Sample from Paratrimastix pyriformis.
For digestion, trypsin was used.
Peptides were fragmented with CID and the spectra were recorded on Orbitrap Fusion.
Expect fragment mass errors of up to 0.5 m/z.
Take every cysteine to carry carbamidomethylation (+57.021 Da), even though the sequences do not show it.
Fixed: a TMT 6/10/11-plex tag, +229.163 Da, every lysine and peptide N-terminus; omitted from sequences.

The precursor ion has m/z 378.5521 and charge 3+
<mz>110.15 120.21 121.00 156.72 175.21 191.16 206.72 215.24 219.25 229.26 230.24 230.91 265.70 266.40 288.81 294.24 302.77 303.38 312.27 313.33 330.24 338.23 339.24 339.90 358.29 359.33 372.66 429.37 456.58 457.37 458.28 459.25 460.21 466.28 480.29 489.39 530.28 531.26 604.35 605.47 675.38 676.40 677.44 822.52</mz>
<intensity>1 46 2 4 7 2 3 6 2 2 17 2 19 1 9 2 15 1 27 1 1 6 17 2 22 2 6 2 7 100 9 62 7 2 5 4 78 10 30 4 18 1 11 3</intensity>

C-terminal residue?
The residue is arginine (R).

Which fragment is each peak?
175.21 -> y1 +R | 312.27 -> y2 +H | 156.72 -> y2^2 | 459.25 -> y3 +F | 230.24 -> y3^2 | 530.28 -> y4 +A | 265.70 -> y4^2 | 677.44 -> y5 +F | 339.24 -> y5^2 | 358.29 -> b1 +Q | 457.37 -> b2 +V | 604.35 -> b3 +F | 302.77 -> b3^2 | 675.38 -> b4 +A | 338.23 -> b4^2 | 822.52 -> b5 +F | 480.29 -> b6^2 +H | 294.24 -> y2-H2O | 372.66 -> p-H2O^3 | 110.15 -> imm H | 120.21 -> imm F | 359.33 -> b1 13C | 458.28 -> b2 13C | 460.21 -> y3 13C | 531.26 -> y4 13C | 605.47 -> b3 13C | 676.40 -> b4 13C

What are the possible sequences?
QVFAFHR (prob. 99%)